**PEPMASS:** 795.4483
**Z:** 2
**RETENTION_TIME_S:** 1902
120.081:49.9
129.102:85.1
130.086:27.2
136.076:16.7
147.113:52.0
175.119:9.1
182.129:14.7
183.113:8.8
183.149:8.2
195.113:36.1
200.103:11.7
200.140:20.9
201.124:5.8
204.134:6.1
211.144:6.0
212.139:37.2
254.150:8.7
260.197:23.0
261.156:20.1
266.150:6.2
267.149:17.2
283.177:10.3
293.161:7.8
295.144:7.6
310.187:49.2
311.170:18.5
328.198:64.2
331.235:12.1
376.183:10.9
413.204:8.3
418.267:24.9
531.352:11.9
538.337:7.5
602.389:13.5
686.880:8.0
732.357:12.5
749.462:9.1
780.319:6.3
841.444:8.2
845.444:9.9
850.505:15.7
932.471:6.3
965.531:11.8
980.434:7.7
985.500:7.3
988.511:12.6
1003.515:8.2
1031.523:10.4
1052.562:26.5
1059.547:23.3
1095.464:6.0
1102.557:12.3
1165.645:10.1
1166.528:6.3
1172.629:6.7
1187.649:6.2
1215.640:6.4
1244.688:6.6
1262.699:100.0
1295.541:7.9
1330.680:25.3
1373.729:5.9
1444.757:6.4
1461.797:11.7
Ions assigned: 147.11 y1 +K | 260.20 y2 +I | 331.24 y3 +A | 418.27 y4 +S | 531.35 y5 +L | 602.39 y6 +A | 749.46 y7 +F | 850.51 y8 +T | 965.53 y9 +D | 1052.56 y10 +S | 1165.65 y11 +L | 1262.70 y12 +P | 1461.80 y14 +AQ | 200.14 b2 +KA | 328.20 b3 +Q | 538.34 b5 +PL | 841.44 b8 +SDT | 988.51 b9 +F | 1059.55 b10 +A | 1172.63 b11 +L | 129.10 y1-H2O | 130.09 y1-NH3 | 1244.69 y12-H2O | 1373.73 y13-NH3 | 686.88 y13-H2O²⁺ | 1444.76 y14-NH3 | 182.13 b2-H2O | 183.11 b2-NH3 | 310.19 b3-H2O | 311.17 b3-NH3 | 183.15 int PL-CO | 200.10 int AQ | 201.12 int LS | 211.14 int PL | 413.20 int PLSD | 120.08 immonium F
Possible sequences:
1. KAQPLSDTFALSAIK, very strong, 99%
Matched intensity: 70%; Bonds covered: 14 of 14; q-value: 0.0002; Neutral mass: 1588.882 Da; Order not fixed by the main ion series: none

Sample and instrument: Cleaved with trypsin. The mass spectrometer used was Q Exactive HF, with HCD as the fragmentation method.